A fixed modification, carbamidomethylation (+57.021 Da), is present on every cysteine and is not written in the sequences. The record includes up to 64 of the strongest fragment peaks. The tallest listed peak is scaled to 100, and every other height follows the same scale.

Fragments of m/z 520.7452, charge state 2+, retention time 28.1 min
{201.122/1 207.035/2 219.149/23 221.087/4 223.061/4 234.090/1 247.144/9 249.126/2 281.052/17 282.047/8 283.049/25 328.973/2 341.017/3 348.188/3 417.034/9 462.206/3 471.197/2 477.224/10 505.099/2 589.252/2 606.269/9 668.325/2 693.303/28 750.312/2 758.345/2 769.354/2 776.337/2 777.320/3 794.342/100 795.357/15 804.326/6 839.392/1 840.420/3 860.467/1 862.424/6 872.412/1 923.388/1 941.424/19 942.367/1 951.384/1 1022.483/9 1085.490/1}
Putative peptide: VFTSENGMR - 99%
Modified residues: none; Monoisotopic mass: 1039.4757 Da; Bonds covered: 5 of 8; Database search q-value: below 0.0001; Measured neutral mass: 1039.476 Da
Assigned peaks:
y7 794.34
y6 693.30
a2 219.15
y8 941.42
y4 477.22
y5 606.27
b2 247.14
y8-H2O++ 462.21
b3 348.19
y7-NH3 777.32
y7-H2O 776.34
y5-NH3 589.25
y8-H2O 923.39

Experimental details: The biological source of the sample is Oncorhynchus mykiss. Sample details: material: posterior intestinal mucosa; treatment: mock exposure (sterile tryptic soya broth); time: 3 days post exposure; extract: FASP tryptic digest. Cleaved with trypsin. Instrument used: TripleTOF 5600.